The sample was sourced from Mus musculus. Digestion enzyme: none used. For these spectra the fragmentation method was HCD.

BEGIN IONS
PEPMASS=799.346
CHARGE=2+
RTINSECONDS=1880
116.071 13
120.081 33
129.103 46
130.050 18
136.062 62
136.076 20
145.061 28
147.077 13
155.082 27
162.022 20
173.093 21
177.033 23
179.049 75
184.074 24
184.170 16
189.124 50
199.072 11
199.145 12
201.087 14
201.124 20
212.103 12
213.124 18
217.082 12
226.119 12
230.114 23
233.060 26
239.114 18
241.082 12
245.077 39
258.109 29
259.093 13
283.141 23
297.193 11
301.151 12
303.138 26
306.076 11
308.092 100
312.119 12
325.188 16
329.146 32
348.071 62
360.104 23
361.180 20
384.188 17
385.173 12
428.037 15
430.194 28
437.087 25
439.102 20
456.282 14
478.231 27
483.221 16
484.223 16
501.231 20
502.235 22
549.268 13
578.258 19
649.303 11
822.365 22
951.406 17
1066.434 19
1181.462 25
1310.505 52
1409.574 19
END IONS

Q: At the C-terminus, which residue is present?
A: That is alanine (A).

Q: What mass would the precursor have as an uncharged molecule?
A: Neutral mass: 1596.677 Da; formula: (m/z − 1.00728) × 2.

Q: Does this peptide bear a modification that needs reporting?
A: No reportable modification.

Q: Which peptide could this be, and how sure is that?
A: PPPGEAGSEEDDEVVA
Assignment confidence: 0.99

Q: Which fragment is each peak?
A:
ion	m/z
y2 +VA	189.12
b5	478.23
b6 +A	549.27
b9 +GSE	822.37
b10 +E	951.41
b11 +D	1066.43
b12 +D	1181.46
b13 +E	1310.51
b14 +V	1409.57

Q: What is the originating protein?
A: NFU1 iron-sulfur cluster scaffold homolog, mitochondrial (Nfu1, Q9QZ23), residues 156 to 171.

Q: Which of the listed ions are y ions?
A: y2.